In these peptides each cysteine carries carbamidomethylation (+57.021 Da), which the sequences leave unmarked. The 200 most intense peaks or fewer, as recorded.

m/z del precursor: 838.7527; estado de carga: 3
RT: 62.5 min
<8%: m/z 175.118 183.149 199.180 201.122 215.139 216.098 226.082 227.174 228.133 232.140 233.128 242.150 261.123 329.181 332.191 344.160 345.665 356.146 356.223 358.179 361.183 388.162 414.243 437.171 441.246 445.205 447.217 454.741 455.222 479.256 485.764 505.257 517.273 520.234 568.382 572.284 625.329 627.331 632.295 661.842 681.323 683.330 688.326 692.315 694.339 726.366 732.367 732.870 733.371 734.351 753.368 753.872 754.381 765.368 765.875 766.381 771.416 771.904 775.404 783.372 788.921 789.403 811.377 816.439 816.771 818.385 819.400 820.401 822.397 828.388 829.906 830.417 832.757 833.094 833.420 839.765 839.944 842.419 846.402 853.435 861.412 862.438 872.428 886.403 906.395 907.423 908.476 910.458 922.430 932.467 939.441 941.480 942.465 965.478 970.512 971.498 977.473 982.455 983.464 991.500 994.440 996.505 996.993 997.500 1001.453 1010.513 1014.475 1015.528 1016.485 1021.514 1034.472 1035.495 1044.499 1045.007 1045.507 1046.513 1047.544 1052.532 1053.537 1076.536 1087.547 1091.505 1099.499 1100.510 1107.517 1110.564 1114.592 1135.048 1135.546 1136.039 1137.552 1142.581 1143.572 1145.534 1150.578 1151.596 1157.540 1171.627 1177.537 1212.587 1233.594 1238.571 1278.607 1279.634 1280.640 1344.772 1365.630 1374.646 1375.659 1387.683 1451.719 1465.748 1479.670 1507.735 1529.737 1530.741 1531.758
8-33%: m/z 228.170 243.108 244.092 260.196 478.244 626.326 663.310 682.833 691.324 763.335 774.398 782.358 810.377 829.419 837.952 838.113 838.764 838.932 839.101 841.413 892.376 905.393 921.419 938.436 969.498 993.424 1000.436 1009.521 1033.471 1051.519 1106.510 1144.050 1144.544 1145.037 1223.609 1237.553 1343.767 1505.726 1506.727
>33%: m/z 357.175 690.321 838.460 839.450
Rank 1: VKAQGMGVHTPEEVLQFGCADLK
Confidence: 99%
Runners-up: none in contention
Molecular formula: C109H176N30O34S2
Monoisotopic mass: 2513.2407 Da
Precursor error: -1.7 ppm
Explained intensity: 22%
Bonds covered: 12 of 22
Order not shown by the fragments: V1-K2, A3-Q4, G5-V8, P11-E12, G18-D21, L22-K23
Matched peaks:
228.170,b2
260.196,y2
356.146,int(PEE)
388.162,int(AQGM)
454.741,b9++
663.310,y6
682.833,b13++
683.330,b13++ M+1
732.367,b14++
732.870,b14++ M+1
733.371,b14++ M+2
753.368,y13++
753.872,y13++ M+1
754.381,b8-NH3
771.416,b8
810.377,y7
811.377,y7 M+1
832.757,parent-H2O+++
833.094,parent-H2O+++ M+1
872.428,y15++
908.476,b9
921.419,y8-NH3
922.430,y8-NH3 M+1
938.436,y8
939.441,y8 M+1
991.500,b10-H2O
1009.521,b10
1035.495,y19-H2O++
1044.499,y19++
1045.007,y19++ M+1
1045.507,y19++ M+2
1051.519,y9
1135.048,y21-H2O++
1135.546,y21-H2O++ M+1
1136.039,y21-H2O++ M+2
1144.050,y21++
1144.544,y21++ M+1
1145.037,y21++ M+2
1145.534,y21++ M+3
1150.578,y10
1279.634,y11
1280.640,y11 M+1
1505.726,y13
1506.727,y13 M+1
1507.735,y13 M+2
Probably mixed in: NELYPYTTPGAASLQSQPDGM[Oxidation]VR (3+), giving y1 175.118, b2 244.092, b3 357.175, y4 478.244, y6 690.321, y7 818.385, b8 982.455, y9 1033.471, y11 1233.594, b13 1365.630, y13 1375.659, y15 1529.737

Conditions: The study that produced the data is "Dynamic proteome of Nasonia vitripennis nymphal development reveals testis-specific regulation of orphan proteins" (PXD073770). Sample origin: Nasonia vitripennis. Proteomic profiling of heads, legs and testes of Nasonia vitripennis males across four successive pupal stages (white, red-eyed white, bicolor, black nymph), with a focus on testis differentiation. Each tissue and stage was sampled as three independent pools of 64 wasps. Protease for the digest: trypsin. MS/MS acquired on Q Exactive HF.